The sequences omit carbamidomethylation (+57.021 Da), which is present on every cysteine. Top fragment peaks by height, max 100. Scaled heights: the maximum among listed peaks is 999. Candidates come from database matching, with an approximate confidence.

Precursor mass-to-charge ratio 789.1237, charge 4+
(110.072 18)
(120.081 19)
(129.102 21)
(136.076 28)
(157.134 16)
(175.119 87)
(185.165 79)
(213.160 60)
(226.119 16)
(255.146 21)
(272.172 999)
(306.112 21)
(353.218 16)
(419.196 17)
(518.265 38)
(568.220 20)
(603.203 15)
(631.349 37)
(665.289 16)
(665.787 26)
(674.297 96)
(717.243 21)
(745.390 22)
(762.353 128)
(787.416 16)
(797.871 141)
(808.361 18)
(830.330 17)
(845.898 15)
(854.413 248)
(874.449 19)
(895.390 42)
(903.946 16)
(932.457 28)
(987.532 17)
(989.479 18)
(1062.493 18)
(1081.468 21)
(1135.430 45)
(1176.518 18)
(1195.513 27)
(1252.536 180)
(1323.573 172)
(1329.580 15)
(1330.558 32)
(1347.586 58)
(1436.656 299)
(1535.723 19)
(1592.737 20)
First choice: VLSAM[Oxidation]INSNDDNGVLAGNWSGTYTGGRDPR
Estimated confidence: strong, 90%
Could also be: nothing close
Intensity explained: 64%
Bonds covered: 12 of 29
Protein match: Protein-glutamine gamma-glutamyltransferase E (TGM3, Q08188)
Species: Homo sapiens
Measured neutral mass: 3152.466 Da
Order not fixed by the main ion series: V1-L2, S3-M5, S8-D11, G17-D28
Fragment annotation:
ion	m/z
Y immonium	136.076
y1+	175.119
a2+	185.165
b2+	213.160
y2-NH3+	255.146
y2+	272.172
internal-SAM[Oxidation]	306.112
b4-H2O+	353.218
internal-LSAM[Oxidation]	419.196
b5+	518.265
b6+	631.349
b7+	745.390
y14++	762.353
y15++	797.871
y16-NH3++	845.898
y16++	854.413
y17++	903.946
y18++	932.457
y19++	989.479
y10-NH3+	1062.493
b11+	1176.518
b13-H2O+	1329.580
b13-NH3+	1330.558
b13+	1347.586

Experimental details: The specimen is from Homo sapiens. Sample details: material: stimulated saliva; extract: LysC and trypsin digest; method: nano-LC C18 reversed phase, Q Exactive HF, top12 DDA HCD. Proteolytic enzyme: trypsin. Fragmentation was carried out by HCD.